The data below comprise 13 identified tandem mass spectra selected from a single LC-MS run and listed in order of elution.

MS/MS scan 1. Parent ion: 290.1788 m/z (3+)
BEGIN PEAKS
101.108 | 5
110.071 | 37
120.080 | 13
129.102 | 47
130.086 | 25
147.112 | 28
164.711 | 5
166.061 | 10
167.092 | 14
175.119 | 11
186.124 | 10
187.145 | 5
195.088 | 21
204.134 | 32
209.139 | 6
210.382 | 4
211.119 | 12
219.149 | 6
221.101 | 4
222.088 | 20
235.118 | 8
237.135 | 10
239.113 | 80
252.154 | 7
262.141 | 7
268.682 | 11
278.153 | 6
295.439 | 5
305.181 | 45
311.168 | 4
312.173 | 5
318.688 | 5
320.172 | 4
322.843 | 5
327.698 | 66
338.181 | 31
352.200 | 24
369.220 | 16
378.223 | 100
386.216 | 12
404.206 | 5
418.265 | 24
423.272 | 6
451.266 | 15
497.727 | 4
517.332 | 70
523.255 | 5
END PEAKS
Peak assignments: [(147.112, "y1 +K"), (204.134, "y2 +G"), (305.181, "y3 +T"), (418.265, "y4 +L"), (517.332, "y5 +V"), (327.698, "y6^2 +H"), (378.223, "y7^2 +T"), (352.200, "b3 +LTH"), (451.266, "b4 +V"), (129.102, "y1-H2O"), (130.086, "y1-NH3"), (186.124, "y2-H2O"), (369.220, "y7-H2O^2"), (187.145, "a2"), (423.272, "a4"), (209.139, "internal HV-CO"), (211.119, "internal TH-CO"), (221.101, "internal TH-H2O"), (237.135, "internal HV"), (239.113, "internal TH"), (320.172, "internal THV-H2O"), (338.181, "internal THV"), (101.108, "imm K"), (110.071, "imm H")]
Sequences that fit: {"LTHVLTGK": "99%"}

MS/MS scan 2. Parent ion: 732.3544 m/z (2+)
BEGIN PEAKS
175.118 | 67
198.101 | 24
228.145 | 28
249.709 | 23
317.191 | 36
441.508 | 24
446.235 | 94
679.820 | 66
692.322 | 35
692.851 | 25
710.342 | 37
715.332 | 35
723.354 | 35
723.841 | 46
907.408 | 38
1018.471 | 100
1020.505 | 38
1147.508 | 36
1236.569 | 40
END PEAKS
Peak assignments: [(175.118, "y1 +R"), (317.191, "y3 +AA"), (446.235, "y4 +E"), (907.408, "y9"), (1020.505, "y10 +L"), (1236.569, "y12 +SE"), (228.145, "b2 +AR"), (1018.471, "b10"), (1147.508, "b11 +E"), (723.354, "p-H2O^2"), (723.841, "p-NH3^2")]
Sequences that fit: {"ARSELSGTTDEAAR": "90%"}

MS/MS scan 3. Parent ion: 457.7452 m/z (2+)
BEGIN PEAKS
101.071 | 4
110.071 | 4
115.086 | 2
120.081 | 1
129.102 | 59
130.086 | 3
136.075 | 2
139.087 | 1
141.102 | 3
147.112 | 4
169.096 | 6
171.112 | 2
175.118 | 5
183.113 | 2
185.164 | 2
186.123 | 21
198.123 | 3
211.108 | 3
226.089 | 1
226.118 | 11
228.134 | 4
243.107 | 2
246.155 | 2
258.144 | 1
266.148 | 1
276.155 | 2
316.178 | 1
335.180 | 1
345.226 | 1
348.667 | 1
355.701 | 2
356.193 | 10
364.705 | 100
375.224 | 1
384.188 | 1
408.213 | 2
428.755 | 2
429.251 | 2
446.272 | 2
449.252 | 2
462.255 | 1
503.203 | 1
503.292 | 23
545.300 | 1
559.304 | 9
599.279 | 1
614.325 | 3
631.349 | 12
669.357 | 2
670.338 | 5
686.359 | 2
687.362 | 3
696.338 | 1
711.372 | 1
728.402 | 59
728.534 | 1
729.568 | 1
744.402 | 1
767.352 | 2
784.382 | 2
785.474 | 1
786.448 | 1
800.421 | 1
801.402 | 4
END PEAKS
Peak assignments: [(147.112, "y1 +K"), (276.155, "y2 +E"), (375.224, "y3 +V"), (462.255, "y4 +S"), (559.304, "y5 +P"), (687.362, "y6 +Q"), (801.402, "y7 +N"), (228.134, "b2 +LN"), (356.193, "b3 +Q"), (129.102, "y1-H2O"), (130.086, "y1-NH3"), (258.144, "y2-H2O"), (669.357, "y6-H2O"), (670.338, "y6-NH3"), (335.180, "y6-H2O^2"), (784.382, "y7-NH3"), (211.108, "b2-NH3"), (101.071, "imm Q")]
Sequences that fit: {"LNQPSVEK": "90%"}

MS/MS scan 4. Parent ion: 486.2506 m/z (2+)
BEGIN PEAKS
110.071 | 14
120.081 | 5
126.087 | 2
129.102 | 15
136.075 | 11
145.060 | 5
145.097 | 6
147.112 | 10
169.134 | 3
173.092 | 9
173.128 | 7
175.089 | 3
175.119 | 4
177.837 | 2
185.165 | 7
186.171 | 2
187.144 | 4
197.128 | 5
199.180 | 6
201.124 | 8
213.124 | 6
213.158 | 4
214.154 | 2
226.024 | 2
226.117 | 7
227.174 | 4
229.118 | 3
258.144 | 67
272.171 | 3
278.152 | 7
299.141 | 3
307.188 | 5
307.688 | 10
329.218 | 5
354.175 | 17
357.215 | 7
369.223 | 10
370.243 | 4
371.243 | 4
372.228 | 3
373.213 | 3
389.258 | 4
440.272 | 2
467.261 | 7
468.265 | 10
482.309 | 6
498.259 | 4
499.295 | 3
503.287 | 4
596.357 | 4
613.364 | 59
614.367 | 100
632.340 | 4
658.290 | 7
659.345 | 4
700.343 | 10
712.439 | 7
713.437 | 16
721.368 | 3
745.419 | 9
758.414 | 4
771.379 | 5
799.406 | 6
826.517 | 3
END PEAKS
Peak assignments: [(175.119, "y1 +R"), (272.171, "y2 +P"), (369.223, "y3 +P"), (498.259, "y4 +E"), (658.290, "y5 +C[+57.0215]"), (771.379, "y6 +L"), (201.124, "b2 +SL"), (700.343, "b6"), (173.128, "a2")]
Sequences that fit: {"SLLC[+57.0215]EPPR": "90%"}

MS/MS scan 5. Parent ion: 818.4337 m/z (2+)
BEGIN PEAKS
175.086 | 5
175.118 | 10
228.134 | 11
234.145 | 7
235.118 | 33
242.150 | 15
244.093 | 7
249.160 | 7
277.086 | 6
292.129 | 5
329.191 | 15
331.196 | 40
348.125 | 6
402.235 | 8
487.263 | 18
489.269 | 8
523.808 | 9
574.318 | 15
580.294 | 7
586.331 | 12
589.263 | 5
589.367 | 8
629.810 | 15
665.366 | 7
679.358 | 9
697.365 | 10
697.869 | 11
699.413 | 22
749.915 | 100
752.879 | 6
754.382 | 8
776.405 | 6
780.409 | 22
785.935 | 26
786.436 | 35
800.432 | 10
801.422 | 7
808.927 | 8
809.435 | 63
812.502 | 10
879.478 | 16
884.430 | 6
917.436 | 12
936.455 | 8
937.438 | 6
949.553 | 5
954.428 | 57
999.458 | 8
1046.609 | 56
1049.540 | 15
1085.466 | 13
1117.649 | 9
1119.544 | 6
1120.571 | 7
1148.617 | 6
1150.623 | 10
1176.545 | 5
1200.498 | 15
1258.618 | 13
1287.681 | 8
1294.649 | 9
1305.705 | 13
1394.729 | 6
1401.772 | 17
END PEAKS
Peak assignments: [(175.118, "y1 +R"), (329.191, "y3 +PG"), (487.263, "y5 +GT"), (586.331, "y6 +V"), (699.413, "y7 +I"), (812.502, "y8 +I"), (949.553, "y9 +H"), (1046.609, "y10 +P"), (523.808, "y10^2"), (1117.649, "y11 +A"), (697.365, "y13^2 +M[+15.9949]E"), (242.150, "b2 +LQ"), (589.263, "b5 +M[+15.9949]EA"), (936.455, "b8 +PHI"), (1049.540, "b9 +I"), (1148.617, "b10 +V"), (665.366, "y13-CH4SO^2"), (752.879, "y14-NH3^2"), (785.935, "p-CH4SO^2"), (808.927, "p-H2O^2"), (809.435, "p-NH3^2"), (348.125, "internal M[+15.9949]EA"), (697.869, "y13^2 iso1"), (786.436, "p-CH4SO^2 iso1")]
Sequences that fit: {"LQM[+15.9949]EAPHIIVGTPGR at M+1": "90%"}

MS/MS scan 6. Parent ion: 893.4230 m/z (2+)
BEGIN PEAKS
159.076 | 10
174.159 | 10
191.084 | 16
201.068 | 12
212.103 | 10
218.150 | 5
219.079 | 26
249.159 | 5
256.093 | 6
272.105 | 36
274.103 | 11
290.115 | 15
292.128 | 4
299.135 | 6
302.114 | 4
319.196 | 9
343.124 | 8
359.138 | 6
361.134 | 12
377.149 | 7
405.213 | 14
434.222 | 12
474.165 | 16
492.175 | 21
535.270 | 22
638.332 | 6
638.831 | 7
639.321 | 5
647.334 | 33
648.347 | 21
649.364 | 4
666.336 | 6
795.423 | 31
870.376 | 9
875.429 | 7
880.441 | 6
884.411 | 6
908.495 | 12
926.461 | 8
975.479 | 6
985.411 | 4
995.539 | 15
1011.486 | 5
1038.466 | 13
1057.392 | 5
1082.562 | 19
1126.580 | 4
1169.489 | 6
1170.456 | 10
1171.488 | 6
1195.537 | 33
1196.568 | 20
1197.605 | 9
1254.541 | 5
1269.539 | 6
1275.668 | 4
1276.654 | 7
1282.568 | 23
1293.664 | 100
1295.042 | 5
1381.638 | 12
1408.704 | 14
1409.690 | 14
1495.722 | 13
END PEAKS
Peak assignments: [(434.222, "y3 +VC[+57.0215]R"), (870.376, "y7"), (985.411, "y8 +D"), (1195.537, "y10 +PI"), (1282.568, "y11 +S"), (1381.638, "y12 +V"), (405.213, "b3 +LYQ"), (249.159, "a2"), (884.411, "p-H2O^2")]
Sequences that fit: {"LYQVSPIDSGEYVC[+57.0215]R": "90%"}
Likely interfering peptide: MSASDPNSSIFLTDTAK (2+, m/z 892.92): y2 218.150, b2 219.079, b3 290.115, y3 319.196, b4 377.149, b5 492.175, y5 535.270, y7 795.423, y9 995.539, y12 1293.664, y14 1495.722

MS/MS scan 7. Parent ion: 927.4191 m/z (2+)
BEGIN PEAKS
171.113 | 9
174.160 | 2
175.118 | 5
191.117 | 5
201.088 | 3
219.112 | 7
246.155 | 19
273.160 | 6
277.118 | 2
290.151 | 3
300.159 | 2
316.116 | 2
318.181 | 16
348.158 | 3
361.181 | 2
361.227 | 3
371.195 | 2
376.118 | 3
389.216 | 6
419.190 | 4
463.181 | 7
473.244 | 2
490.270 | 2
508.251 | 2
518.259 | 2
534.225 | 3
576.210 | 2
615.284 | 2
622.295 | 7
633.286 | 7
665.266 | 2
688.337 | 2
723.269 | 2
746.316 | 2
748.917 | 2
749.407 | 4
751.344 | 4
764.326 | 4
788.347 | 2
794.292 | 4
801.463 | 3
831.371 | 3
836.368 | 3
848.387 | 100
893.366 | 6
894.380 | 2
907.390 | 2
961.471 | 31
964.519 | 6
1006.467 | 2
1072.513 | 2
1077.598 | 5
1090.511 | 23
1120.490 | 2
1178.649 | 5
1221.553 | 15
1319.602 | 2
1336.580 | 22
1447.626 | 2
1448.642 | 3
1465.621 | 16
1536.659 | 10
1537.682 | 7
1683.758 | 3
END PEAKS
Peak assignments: [(175.118, "y1 +R"), (246.155, "y2 +A"), (361.181, "y3 +D"), (508.251, "y4 +F"), (622.295, "y5 +N"), (848.387, "y7 +PE"), (961.471, "y8 +L"), (1090.511, "y9 +E"), (1221.553, "y10 +M"), (1336.580, "y11 +D"), (1465.621, "y12 +E"), (1536.659, "y13 +A"), (171.113, "b2 +VA"), (318.181, "b3 +F"), (389.216, "b4 +A"), (518.259, "b5 +E"), (633.286, "b6 +D"), (764.326, "b7 +M"), (893.366, "b8 +E"), (1072.513, "y9-H2O"), (746.316, "b7-H2O"), (191.117, "internal AF-CO"), (201.088, "internal AE"), (219.112, "internal AF"), (290.151, "internal AFA"), (376.118, "internal EDM"), (419.190, "internal AFAE"), (463.181, "internal FAED")]
Sequences that fit: {"VAFAEDMELPENFDAR": "99%"}

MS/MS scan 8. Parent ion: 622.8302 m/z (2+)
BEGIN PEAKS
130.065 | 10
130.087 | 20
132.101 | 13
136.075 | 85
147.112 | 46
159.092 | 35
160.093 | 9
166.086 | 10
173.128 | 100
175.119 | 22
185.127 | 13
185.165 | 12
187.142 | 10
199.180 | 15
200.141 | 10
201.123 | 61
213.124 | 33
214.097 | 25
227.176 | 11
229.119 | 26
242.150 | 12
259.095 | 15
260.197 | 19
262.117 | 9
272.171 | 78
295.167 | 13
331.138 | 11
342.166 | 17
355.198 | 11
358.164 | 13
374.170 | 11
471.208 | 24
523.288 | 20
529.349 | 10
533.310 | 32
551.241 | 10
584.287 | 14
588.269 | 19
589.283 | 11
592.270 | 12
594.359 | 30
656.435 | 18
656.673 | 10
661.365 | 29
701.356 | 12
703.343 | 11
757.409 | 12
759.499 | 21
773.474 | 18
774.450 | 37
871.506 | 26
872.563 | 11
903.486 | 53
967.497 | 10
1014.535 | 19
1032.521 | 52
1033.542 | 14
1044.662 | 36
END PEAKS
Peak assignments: [(147.112, "y1 +K"), (260.197, "y2 +I"), (533.310, "y4 +C[+57.0215]I"), (661.365, "y5 +Q"), (774.450, "y6 +L"), (903.486, "y7 +E"), (1032.521, "y8 +E"), (213.124, "b2 +[+42.0106]-AV"), (342.166, "b3 +E"), (471.208, "b4 +E"), (584.287, "b5 +L"), (130.087, "y1-NH3"), (1014.535, "y8-H2O"), (185.127, "a2")]
Sequences that fit: {"[+42.0106]-AVEELQC[+57.0215]IIK": "99%"}

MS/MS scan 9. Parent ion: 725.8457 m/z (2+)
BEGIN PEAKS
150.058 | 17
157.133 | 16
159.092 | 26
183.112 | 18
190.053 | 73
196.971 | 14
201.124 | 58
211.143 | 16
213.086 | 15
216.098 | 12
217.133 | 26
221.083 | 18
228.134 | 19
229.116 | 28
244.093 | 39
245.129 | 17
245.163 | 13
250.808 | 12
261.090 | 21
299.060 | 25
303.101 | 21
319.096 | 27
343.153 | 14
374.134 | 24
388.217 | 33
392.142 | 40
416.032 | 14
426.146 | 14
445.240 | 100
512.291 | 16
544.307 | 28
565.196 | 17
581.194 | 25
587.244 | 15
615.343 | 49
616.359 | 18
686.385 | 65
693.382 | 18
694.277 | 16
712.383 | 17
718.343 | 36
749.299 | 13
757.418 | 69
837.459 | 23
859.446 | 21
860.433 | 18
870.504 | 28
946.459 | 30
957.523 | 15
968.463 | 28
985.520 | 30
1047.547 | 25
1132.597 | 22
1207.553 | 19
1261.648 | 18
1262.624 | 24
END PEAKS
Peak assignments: [(388.217, "y4"), (445.240, "y5 +G"), (544.307, "y6 +V"), (615.343, "y7 +A"), (686.385, "y8 +A"), (757.418, "y9 +A"), (870.504, "y10 +L"), (985.520, "y11 +D"), (1132.597, "y12 +F"), (1261.648, "y13 +E"), (190.053, "b1 +[+42.0106]-M[+15.9949]"), (319.096, "b2 +E"), (581.194, "b4 +FD"), (694.277, "b5 +L"), (228.134, "internal AVG"), (374.134, "internal EFD-H2O"), (392.142, "internal EFD")]
Sequences that fit: {"[+42.0106]-M[+15.9949]EFDLAAAVGPGSK": "99%"}

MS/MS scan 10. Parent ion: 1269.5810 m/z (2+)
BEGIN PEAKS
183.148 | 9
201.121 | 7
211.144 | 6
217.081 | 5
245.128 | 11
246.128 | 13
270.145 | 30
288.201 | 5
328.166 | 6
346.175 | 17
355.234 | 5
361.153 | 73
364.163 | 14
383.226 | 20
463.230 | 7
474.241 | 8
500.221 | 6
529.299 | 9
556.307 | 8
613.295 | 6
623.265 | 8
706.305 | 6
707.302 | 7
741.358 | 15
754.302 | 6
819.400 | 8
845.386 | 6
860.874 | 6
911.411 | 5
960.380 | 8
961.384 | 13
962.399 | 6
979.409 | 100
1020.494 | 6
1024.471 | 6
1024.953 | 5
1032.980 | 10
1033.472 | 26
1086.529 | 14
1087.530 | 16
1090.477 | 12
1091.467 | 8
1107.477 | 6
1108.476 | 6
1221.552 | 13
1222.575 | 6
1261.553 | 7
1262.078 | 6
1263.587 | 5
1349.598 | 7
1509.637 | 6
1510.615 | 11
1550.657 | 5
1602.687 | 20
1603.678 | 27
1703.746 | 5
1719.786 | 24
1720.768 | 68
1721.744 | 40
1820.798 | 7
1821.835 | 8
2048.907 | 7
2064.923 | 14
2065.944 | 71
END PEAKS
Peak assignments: [(364.163, "y3 +C[+57.0215]GK"), (463.230, "y4 +V"), (623.265, "y5 +C[+57.0215]"), (754.302, "y6 +M"), (979.409, "y9 +PGA"), (1107.477, "y10 +Q"), (1349.598, "y12 +EL"), (1509.637, "y13 +C[+57.0215]"), (1719.786, "y15 +PL"), (1820.798, "y16 +T"), (2064.923, "y18 +PF"), (1032.980, "y18^2"), (201.121, "b2 +SL"), (361.153, "b3 +C[+57.0215]"), (474.241, "b4 +I"), (819.400, "b7 +PFT"), (962.399, "y9-NH3"), (1024.471, "y18-NH3^2"), (328.166, "internal PFT-H2O"), (346.175, "internal PFT"), (613.295, "internal PLC[+57.0215]EL"), (741.358, "internal PLC[+57.0215]ELQ"), (1108.476, "y10 iso1")]
Sequences that fit: {"SLC[+57.0215]IPFTPLC[+57.0215]ELQPGAMC[+57.0215]VC[+57.0215]GK": "99%"}

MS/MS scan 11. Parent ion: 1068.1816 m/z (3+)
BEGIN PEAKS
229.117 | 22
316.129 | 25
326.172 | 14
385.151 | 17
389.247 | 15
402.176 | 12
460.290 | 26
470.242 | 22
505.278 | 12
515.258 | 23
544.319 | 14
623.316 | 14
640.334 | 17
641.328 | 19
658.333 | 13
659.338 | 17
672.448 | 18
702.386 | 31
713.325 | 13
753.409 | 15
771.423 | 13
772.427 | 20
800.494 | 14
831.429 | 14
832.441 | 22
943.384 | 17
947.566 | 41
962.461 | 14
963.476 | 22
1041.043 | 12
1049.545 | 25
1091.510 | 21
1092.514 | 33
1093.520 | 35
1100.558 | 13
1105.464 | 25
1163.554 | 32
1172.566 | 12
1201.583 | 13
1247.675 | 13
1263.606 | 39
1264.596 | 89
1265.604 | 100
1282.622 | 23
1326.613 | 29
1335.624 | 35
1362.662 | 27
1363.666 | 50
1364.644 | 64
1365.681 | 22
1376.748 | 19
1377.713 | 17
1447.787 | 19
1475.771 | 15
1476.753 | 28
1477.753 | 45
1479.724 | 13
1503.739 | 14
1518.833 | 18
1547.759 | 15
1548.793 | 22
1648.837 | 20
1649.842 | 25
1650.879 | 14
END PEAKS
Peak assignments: [(389.247, "y3 +TLR"), (460.290, "y4 +A"), (672.448, "y6 +LV"), (800.494, "y7 +Q"), (947.566, "y8 +F"), (1376.748, "y12"), (1447.787, "y13 +A"), (1518.833, "y14 +A"), (1049.545, "y20^2"), (1105.464, "b11"), (1041.043, "y20-NH3^2")]
Sequences that fit: {"SGEVESSAQETPQGPEAAAESNVFQLVATLR": "90%"}
Likely interfering peptide: DLVSATALVTAEMEGTQQLR (2+, m/z 1067.04): b2 229.117, y4 544.319, y6 702.386, b8 771.423, y7 831.429, y9 1091.510, y11 1263.606, y12 1362.662

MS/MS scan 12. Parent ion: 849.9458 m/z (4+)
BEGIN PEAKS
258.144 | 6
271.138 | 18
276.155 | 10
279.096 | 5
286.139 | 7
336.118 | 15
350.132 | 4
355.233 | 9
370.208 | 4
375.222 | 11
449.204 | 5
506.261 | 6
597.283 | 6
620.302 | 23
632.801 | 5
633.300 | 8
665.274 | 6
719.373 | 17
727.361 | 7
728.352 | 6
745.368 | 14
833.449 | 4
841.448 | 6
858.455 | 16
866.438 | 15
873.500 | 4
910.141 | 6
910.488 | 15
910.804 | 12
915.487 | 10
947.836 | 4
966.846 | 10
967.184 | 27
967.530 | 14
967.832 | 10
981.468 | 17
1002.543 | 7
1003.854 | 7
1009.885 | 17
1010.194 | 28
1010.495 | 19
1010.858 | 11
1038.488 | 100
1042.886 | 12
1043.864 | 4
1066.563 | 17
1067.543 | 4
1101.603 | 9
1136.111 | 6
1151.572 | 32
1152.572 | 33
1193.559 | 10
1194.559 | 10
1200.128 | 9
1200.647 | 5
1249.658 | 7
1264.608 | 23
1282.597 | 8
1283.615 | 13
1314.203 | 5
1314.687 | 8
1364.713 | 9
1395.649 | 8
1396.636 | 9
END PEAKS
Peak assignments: [(873.500, "y7"), (1002.543, "y8 +E"), (1101.603, "y9 +V"), (1200.128, "y20^2"), (1249.658, "y21^2 +V"), (833.449, "y21^3"), (1314.203, "y22^2 +E"), (1364.713, "y23^2 +T"), (910.141, "y23^3"), (947.836, "y24^3 +L"), (966.846, "y25^3 +G"), (1042.886, "y27^3 +VE"), (1066.563, "y28^3 +A"), (271.138, "b3 +AQA"), (370.208, "b4 +V"), (967.184, "y25^3 iso1")]
Sequences that fit: {"AQAVEGLTEVEEEELRAELAKVEEEIITLR": "90%"}
Likely interfering peptide: ILQSSSEIGYDAMLGDFVNMVEK (3+, m/z 849.41): y2 276.155, b3 355.233, y3 375.222, y4 506.261, y5 620.302, y6 719.373, b7 745.368, b8 858.455, y7 866.438, y8 981.468, y9 1038.488, y10 1151.572, b11 1193.559, b12 1264.608, b13 1395.649

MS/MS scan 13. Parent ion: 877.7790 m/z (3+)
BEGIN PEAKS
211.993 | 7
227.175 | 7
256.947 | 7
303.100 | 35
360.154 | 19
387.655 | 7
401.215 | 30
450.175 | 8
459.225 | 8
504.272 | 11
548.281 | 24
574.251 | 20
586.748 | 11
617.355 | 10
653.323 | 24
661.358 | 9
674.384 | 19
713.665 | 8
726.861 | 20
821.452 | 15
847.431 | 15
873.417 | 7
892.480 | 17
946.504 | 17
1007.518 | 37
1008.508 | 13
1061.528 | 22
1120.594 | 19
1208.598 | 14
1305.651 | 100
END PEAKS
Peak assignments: [(504.272, "y4"), (617.355, "y5 +L"), (674.384, "y6 +G"), (821.452, "y7 +F"), (892.480, "y8 +A"), (1007.518, "y9 +D"), (1120.594, "y10 +L")]
Sequences that fit: {"ENSVDEPQC[+57.0215]LLLLLDAFGLLESR": "90%"}

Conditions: The sample was obtained from Cricetulus griseus. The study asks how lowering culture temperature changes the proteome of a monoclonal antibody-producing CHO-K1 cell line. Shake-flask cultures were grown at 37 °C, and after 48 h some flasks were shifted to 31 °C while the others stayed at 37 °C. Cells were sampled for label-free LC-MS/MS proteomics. Recorded for this sample: strain: CHO-K1 (monoclonal antibody producing); material: cells; medium: SFM-II; treatment: temperature shift to 31 °C. Protein digestion was performed with trypsin. Data were collected with HCD fragmentation on Orbitrap Eclipse.